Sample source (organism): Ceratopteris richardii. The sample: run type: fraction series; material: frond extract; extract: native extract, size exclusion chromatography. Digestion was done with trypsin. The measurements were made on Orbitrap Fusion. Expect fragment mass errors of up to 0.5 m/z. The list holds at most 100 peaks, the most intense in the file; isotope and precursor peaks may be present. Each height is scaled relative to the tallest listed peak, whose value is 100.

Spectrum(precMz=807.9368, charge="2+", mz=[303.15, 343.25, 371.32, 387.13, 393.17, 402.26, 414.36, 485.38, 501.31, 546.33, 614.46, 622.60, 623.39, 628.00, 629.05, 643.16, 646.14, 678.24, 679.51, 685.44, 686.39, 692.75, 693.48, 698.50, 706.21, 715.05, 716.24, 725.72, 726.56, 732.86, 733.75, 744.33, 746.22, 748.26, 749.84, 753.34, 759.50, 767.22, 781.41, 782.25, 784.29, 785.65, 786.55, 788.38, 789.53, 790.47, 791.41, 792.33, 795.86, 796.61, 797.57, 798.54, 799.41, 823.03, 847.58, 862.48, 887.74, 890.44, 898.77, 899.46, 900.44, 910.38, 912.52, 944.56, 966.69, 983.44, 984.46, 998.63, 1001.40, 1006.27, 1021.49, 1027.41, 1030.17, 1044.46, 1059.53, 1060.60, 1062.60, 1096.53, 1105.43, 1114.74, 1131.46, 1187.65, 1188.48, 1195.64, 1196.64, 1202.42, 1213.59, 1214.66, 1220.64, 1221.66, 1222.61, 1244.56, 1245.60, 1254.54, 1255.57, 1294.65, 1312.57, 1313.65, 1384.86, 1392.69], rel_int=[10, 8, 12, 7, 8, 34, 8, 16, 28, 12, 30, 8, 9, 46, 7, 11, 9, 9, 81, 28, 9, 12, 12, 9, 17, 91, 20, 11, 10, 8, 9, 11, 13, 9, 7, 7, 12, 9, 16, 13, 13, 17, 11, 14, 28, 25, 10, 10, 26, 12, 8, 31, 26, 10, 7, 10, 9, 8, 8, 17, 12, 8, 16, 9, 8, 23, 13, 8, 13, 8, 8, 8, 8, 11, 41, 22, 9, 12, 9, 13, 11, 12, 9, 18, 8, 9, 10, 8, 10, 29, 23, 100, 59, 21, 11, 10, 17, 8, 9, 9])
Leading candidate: SVAIGQC(cam)DVALVVGAR
ID confidence: near certain, 99%
Other contenders: none found
PTMs: carbamidomethylation on C7; Chemical formula: C68H119N21O22S; Error: +1.9 ppm; Share of listed intensity explained: 45%; Protein match: 2-hydroxyacyl-CoA lyase (KP509_25G075700, A0A8T2RUJ0); Protein positions: 267-282; Neutral mass: 1613.859 Da; Residues whose order the peaks leave open: S1-V2, D8-V9, G14-R16
Peak labels:
303.15  y3+
343.25  a4+
371.32  b4+
402.26  y4+
501.31  y5+
614.46  y6+
679.51  y13++
685.44  y7+
686.39  y7+ isotope
715.05  y14++
798.54  precursor-H2O++
899.46  y9+
900.44  y9+ isotope
983.44  b10-H2O+
1001.40  b10+
1059.53  y10+
1060.60  y10+ isotope
1096.53  b11-H2O+
1187.65  y11+
1188.48  y11+ isotope
1195.64  b12-H2O+
1213.59  b12+
1214.66  b12+ isotope
1244.56  y12+
1245.60  y12+ isotope
1294.65  b13-H2O+